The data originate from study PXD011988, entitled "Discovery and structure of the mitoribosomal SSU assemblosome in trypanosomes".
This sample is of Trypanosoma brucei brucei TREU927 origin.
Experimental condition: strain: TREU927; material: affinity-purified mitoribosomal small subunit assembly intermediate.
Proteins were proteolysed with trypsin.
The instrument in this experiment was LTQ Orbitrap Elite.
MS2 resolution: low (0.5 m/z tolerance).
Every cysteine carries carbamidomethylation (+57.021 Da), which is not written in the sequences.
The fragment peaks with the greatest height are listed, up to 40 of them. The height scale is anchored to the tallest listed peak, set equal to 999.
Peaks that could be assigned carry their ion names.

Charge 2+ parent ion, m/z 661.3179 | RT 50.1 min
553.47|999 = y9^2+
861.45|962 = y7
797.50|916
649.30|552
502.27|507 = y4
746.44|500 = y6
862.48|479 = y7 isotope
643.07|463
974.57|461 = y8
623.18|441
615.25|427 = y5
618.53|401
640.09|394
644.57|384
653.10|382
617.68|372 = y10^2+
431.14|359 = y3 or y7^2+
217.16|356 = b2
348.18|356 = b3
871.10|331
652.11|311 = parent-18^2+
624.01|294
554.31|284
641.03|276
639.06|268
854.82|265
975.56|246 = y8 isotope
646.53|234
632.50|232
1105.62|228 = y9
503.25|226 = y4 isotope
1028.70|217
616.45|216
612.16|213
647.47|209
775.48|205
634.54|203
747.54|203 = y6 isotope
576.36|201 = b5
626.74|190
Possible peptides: {"SEMLDMIAHFK": "almost certain"}
Modifications: none
Monoisotopic mass: 1320.6206 Da
Share of listed intensity explained: 49%
Cleavages seen: 7 of 10
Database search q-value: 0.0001
Residues the ladder does not order: A8-K11